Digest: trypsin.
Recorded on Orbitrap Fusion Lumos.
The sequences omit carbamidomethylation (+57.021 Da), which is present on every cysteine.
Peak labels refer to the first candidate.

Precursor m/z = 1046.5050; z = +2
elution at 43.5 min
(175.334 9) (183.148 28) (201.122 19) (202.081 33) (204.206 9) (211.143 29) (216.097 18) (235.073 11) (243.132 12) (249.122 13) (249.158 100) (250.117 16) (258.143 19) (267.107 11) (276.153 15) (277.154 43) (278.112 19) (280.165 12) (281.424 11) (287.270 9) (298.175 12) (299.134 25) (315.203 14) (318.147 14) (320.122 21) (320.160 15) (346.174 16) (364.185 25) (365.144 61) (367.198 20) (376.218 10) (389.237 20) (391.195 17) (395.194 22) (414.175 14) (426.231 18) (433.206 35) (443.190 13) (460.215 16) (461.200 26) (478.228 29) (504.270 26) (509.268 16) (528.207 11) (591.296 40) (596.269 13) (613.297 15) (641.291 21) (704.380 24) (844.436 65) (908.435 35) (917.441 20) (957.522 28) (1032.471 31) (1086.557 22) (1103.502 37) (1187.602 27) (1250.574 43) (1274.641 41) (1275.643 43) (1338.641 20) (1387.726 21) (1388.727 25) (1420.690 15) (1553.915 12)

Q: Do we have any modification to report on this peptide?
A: Yes, the peptide is modified: oxidation on M12.

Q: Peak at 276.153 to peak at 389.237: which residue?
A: The distance between the peaks is 113.084, which fits the residue mass of leucine or isoleucine (L/I), 113.084.

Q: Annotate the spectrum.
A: 276.153 (y2 +EK), 389.237 (y3 +L), 504.270 (y4 +D), 591.296 (y5 +S), 704.380 (y6 +L), 908.435 (y8 +GM[Oxidation]), 1338.641 (y12), 277.154 (b2 +YI), 364.185 (b3 +S), 478.228 (b4 +N), 641.291 (b5 +Y), 258.143 (y2-H2O), 844.436 (y8-CH4SO), 957.522 (y9-CH4SO), 1086.557 (y10-CH4SO), 1274.641 (y12-CH4SO), 1387.726 (y13-CH4SO), 346.174 (b3-H2O), 460.215 (b4-H2O), 461.200 (b4-NH3), 249.158 (a2), 613.297 (a5), 318.147 (int. IGM[Oxidation]), 365.144 (int. SNY), 391.195 (int. NYL), 1275.643 (y12-CH4SO M+1), 1388.727 (y13-CH4SO M+1)

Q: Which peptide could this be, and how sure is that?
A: YISNYLSTEIGM[Oxidation]LSDLEK
Probability correct: 0.99
Also possible: nothing close

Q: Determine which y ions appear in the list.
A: y2, y3, y4, y5, y6, y8 and y12.

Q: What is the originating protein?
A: DUF1003 domain-containing protein (Fjoh_2506, A5FGY5), residues 60 to 77.